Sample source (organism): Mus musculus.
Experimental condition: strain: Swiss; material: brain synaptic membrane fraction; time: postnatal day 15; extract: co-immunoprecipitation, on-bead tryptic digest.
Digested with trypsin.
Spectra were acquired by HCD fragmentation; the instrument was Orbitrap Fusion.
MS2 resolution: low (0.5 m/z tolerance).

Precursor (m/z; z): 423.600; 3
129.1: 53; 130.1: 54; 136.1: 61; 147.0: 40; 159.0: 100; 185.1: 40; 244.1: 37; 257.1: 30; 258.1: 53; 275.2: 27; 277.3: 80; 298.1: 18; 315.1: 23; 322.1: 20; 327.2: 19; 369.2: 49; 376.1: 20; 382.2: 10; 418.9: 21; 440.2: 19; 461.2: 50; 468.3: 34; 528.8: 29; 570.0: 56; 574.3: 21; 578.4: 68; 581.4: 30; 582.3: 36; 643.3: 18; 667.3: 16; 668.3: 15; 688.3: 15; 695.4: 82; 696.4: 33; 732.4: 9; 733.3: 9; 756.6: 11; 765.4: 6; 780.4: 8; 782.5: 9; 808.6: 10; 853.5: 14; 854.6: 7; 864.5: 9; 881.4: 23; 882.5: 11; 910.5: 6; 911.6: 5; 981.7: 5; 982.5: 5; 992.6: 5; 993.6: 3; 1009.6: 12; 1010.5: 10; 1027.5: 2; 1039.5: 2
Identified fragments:
mz,ion
147.0,y1+
275.2,y2+
461.2,y3+
574.3,y4+
688.3,y5+
528.8,y8++
578.4,y9++
369.2,b3+
468.3,b4+
581.4,b5+
695.4,b6+
808.6,b7+
129.1,y1-H2O+
257.1,y2-H2O+
258.1,y2-NH3+
185.1,a2+
440.2,a4+
159.0,imm W
696.4,b6+ isotope
Hits:
1. IVRVLNLWQK: 99%
Mods: none; Calculated mass: 1267.7765 Da; Intensity explained: 54%; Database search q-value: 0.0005